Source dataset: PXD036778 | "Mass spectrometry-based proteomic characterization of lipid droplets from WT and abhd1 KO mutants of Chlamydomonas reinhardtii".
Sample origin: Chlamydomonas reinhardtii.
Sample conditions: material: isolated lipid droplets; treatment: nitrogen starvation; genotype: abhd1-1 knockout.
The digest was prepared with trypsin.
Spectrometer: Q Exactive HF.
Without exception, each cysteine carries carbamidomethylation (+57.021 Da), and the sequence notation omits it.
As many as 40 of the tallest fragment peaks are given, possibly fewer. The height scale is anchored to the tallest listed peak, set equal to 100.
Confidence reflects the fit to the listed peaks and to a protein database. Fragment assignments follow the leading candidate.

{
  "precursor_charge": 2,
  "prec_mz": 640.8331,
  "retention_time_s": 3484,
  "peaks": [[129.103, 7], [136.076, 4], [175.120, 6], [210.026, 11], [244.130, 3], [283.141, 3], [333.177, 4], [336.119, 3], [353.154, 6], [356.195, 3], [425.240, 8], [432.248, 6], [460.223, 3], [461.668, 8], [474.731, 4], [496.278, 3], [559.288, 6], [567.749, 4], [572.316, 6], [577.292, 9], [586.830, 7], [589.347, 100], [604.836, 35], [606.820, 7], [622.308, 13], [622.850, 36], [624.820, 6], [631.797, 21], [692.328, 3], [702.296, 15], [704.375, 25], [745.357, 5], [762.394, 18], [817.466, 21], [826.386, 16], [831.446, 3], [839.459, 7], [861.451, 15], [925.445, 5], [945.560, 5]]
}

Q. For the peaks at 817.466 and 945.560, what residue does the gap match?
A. Measured gap 128.094 versus residue mass 128.095: a match to lysine (K).

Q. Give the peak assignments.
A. 175.120 y1+ | 589.347 y5+ | 704.375 y6+ | 817.466 y7+ | 945.560 y8+ | 336.119 b3+ | 577.292 b5+ | 692.328 b6+ | 572.316 y5-NH3+ | 559.288 b5-H2O+ | 425.240 int(IDPV) | 136.076 Imm-Y

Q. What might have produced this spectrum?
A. YGDKIDPVFAR
Match confidence: 99%

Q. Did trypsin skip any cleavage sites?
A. 1, C-terminal to K4.

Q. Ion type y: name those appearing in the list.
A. y1, y5, y6, y7 and y8.

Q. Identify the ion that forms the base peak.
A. The peak at m/z 589.347 comes from y5+, that is, the last 5 residues (PVFAR), charge 1+.

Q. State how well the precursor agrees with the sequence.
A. Error in ppm: -3.5 (calculated m/z 640.8353).